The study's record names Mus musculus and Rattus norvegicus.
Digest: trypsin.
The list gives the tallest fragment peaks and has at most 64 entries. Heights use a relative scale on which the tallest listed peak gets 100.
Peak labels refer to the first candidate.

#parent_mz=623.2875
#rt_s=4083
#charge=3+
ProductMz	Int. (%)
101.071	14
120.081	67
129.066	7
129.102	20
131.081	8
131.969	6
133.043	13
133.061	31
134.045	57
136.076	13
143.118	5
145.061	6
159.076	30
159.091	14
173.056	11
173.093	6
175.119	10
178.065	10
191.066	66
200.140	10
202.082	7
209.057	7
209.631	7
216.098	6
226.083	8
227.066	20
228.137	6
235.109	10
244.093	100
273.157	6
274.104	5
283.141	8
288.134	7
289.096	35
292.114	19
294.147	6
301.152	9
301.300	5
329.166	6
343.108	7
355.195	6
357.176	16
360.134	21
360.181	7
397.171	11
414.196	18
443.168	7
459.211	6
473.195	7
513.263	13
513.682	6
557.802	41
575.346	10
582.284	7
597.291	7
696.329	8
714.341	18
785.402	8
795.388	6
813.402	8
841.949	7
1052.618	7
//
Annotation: y1 134.045; y2 191.066; y3 292.114; b2 244.093; b3 357.176; b4 414.196; b5 513.263; b8 714.341; b9 813.402; y2-H2O 173.056; y3-H2O 274.104; y5-H2O 473.195; b2-H2O 226.083; b2-NH3 227.066; b4-NH3 397.171; b6-H2O 582.284; b8-H2O 696.329; b9-H2O 795.388; a2 216.098; int AS-CO 131.081; int SG 145.061; int AS 159.076; int AT 173.093; int SGG 202.082; int SF 235.109; int QAT-H2O 283.141; int C[+57.0215]Q 289.096; int QAT 301.152; int C[+57.0215]QA 360.134; immonium Q 101.071; immonium F 120.081; immonium C(cam) 133.043
Top candidate: DQIGVSGGVASFVC[+57.0215]QATGD
How sure: 99%
Mods: carbamidomethylation on C14; Elemental formula: C77H122N22O30S; Mass error: -0.6 ppm; Bonds covered: 9 of 18; Observed mass: 1866.841 Da; Order taken from the database: D1-Q2, S6-G8, A10-A16